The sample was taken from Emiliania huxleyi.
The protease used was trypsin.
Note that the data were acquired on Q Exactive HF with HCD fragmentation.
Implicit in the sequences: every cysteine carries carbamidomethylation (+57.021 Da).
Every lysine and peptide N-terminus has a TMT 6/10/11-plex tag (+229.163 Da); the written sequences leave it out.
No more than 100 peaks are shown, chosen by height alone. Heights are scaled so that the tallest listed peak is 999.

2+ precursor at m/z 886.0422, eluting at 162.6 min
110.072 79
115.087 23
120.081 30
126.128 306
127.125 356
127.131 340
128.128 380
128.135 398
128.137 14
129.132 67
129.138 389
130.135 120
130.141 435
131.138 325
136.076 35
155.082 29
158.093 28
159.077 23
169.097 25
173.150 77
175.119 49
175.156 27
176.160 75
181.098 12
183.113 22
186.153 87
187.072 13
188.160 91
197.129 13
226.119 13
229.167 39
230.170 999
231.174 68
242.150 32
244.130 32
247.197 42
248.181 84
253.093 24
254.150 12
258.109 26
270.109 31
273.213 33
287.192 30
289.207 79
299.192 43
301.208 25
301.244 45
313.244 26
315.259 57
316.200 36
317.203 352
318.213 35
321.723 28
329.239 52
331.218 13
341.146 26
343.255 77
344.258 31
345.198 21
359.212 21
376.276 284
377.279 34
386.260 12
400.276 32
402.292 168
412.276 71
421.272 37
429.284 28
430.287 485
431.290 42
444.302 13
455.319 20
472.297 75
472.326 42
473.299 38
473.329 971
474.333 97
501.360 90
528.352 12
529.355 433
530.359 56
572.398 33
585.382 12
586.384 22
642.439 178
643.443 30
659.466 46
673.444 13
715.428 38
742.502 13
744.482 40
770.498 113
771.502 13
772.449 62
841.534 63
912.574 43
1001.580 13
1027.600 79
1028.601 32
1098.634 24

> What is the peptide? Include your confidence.
#1 SLVLQAADATVPK [secure, 99%]

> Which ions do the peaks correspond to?
376.276 is y1, 473.329 is y2, 572.398 is y3, 673.444 is y4, 744.482 is y5, 1001.580 is y8, 317.203 is b1, 430.287 is b2, 529.355 is b3, 642.439 is b4, 770.498 is b5, 841.534 is b6, 912.574 is b7, 1027.600 is b8, 1098.634 is b9, 455.319 is y2-H2O, 412.276 is b2-H2O, 289.207 is a1, 402.292 is a2, 501.360 is a3, 742.502 is a5, 159.077 is int(AD-CO), 187.072 is int(AD), 197.129 is int(VP), 242.150 is int(LQ), 258.109 is int(AAD), 230.170 is intact tag, 126.128 is reporter, 127.125 is reporter, 127.131 is reporter, 128.128 is reporter, 128.135 is reporter, 128.137 is reporter, 129.132 is reporter, 129.138 is reporter, 130.135 is reporter, 130.141 is reporter, 131.138 is reporter, 231.174 is intact tag 13C, 377.279 is y1 13C, 431.290 is b2 13C, 474.333 is y2 13C, 530.359 is b3 13C, 643.443 is b4 13C, 771.502 is b5 13C, 1028.601 is b8 13C

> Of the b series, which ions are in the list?
b1, b2, b3, b4, b5, b6, b7, b8 and b9.

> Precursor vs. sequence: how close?
The theoretical value, m/z 886.0401, yields a relative error of +2.4 ppm.

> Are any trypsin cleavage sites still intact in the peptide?
No, none.